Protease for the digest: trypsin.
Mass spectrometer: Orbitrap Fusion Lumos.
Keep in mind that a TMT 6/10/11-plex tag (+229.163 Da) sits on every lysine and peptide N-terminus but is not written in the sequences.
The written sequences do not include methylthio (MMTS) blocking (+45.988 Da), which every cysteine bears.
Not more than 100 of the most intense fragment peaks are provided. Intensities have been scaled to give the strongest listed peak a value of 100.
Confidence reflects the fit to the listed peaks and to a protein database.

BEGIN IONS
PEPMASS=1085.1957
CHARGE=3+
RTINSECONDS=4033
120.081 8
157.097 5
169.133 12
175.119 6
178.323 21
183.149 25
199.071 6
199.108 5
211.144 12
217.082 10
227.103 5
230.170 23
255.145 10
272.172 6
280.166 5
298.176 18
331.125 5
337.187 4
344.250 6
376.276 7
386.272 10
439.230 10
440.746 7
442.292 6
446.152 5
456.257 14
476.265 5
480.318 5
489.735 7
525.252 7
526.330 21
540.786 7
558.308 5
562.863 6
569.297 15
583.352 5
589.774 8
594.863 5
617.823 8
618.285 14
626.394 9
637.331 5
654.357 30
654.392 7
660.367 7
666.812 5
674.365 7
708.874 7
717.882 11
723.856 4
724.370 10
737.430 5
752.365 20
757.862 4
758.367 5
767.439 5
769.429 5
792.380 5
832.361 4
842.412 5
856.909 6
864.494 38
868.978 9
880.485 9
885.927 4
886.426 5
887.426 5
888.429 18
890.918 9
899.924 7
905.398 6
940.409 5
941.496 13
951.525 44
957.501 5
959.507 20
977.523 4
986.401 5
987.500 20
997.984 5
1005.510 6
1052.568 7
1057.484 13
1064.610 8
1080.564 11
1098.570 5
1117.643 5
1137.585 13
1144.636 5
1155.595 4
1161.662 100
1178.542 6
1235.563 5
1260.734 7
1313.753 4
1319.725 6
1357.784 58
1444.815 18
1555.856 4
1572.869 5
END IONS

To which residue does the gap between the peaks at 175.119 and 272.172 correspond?
Gap of 97.053 observed, consistent with residue mass 97.053 for proline (P).

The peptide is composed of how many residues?
29 amino acid residues.

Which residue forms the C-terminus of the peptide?
Arginine, symbol R.

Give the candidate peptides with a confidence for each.
RAS(+79.97)GAPEAEGPLSCQSPVPISPLPTPSPR
Match probability: 90%
Competing matches: none

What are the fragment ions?
1161.662  y11
1357.784  y13
951.525  y9
864.494  y8
654.357  y6
183.149  int(PL-CO)
230.170  tag ion
526.330  b3-H3PO4
752.365  b5
1444.815  y14
298.176  int(PLS)
569.297  b10-H3PO4(2+)
456.257  y4
618.285  b10(2+)
1137.585  b10-H3PO4
211.144  int(PL)
1080.564  b9-H3PO4
717.882  b13-H3PO4(2+)
439.230  y4-NH3
255.145  y2-NH3
386.272  b1
724.370  a5
880.485  b7-H3PO4
1064.610  y10
617.823  b11-H3PO4(2+)
589.774  b9(2+)
654.392  b5-H3PO4
540.786  b9-H3PO4(2+)
440.746  b7-H3PO4(2+)
899.924  b16-H3PO4(2+)
674.365  b12-H3PO4(2+)
1260.734  y12
525.252  b8(2+)
489.735  b7(2+)
272.172  y2
1178.542  b9
905.398  b15(2+)
175.119  y1
666.812  b11(2+)
227.103  int(PE)
280.166  int(PLS-H2O)
637.331  y6-NH3
1144.636  y11-NH3
997.984  b18-H3PO4(2+)
792.380  b14-H3PO4(2+)
758.367  b13-H2O(2+) isotope
583.352  b4-H3PO4
1572.869  y15
1235.563  b10
199.108  int(PT)
767.439  y7
476.265  y9(2+)
757.862  b13-H2O(2+)
832.361  b14-H2O(2+)
1555.856  y15-NH3

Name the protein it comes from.
calcium/calmodulin-dependent protein kinase (Camk2b, Q5SVJ0), residues 421 to 449.

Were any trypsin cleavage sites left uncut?
1: after R1.

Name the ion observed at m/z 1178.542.
It is b9 at m/z 1178.542: the first 9 residues (RASGAPEAE), charge 1+.

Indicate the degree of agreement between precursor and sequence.
Theory gives m/z 1085.2031; the error is then -6.8 ppm.